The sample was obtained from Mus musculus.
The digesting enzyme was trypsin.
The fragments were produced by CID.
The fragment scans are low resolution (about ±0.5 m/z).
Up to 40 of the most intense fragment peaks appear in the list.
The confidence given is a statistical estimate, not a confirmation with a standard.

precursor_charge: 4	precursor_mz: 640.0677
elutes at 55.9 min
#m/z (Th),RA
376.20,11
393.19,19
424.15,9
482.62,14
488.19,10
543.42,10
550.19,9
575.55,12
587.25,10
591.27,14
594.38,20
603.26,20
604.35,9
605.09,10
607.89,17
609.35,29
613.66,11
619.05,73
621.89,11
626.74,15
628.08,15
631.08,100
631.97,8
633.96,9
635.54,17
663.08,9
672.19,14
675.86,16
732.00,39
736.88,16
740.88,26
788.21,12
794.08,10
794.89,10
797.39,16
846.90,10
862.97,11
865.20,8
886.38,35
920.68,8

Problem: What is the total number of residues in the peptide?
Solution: 19 residues in total.

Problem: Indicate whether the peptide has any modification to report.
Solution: The answer is yes: a TMT 6/10/11-plex tag on the N-terminus, carbamidomethylation on C2 and carbamidomethylation on C17.

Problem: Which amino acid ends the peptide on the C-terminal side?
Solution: That is arginine (R).

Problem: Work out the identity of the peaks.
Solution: 619.05 [y5], 543.42 [y9++], 740.88 [y12++], 797.39 [y13++], 846.90 [y14++], 920.68 [y15++], 736.88 [b10++], 862.97 [b12++], 607.89 [y10++ or b8++], 672.19 [y11++ or b9++], 732.00 [y12-H2O++ or y6]

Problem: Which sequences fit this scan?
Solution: [+229.1629]-QC[+57.0215]VTFVLHEEDHTLGNC[+57.0215]LR - 99%

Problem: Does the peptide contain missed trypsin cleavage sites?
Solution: None were missed.

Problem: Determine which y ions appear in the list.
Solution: y5, y9, y12, y13, y14 and y15.

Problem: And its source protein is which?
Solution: DNA-directed RNA polymerases I and III subunit RPAC2 (Polr1d, P97304), residues 38 to 56.